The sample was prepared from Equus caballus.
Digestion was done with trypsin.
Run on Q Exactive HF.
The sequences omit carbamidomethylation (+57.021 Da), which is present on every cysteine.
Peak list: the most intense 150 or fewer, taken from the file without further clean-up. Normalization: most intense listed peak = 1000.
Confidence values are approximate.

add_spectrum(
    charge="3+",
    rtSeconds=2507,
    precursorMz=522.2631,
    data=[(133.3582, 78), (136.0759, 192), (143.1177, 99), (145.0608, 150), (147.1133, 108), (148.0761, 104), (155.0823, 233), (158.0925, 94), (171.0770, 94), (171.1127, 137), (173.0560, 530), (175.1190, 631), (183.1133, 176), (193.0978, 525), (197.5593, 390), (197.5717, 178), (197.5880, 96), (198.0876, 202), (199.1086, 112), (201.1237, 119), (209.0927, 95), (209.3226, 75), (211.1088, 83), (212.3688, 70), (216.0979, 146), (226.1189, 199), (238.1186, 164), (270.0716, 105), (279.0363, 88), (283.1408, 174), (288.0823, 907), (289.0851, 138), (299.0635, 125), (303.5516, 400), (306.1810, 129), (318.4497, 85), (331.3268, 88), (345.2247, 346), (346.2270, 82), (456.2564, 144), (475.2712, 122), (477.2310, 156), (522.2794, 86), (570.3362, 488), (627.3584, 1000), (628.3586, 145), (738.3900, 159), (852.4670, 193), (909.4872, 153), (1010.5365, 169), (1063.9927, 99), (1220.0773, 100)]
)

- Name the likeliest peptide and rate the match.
  DGDIGPTGPQGPQGLR
Confidence in the match: 99%

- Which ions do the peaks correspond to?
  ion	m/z
int IG-CO	143.1177
a2	145.0608
int GP	155.0823
y1-NH3	158.0925
int IG	171.1127
b2	173.0560
y1	175.1190
int PT	199.1086
int PQ	226.1189
b3-H2O	270.0716
int GPQ	283.1408
b3	288.0823
b3 13C	289.0851
y3	345.2247
y3 13C	346.2270
y4-NH3	456.2564
y5	570.3362
y6	627.3584
y6 13C	628.3586
y7-NH3	738.3900
y8	852.4670
y9	909.4872
y10	1010.5365

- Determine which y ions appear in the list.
  y1, y3, y5, y6, y8, y9 and y10.

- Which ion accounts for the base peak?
  The signal at m/z 627.3584 is annotated y6: the last 6 residues (GPQGLR), charge 1+.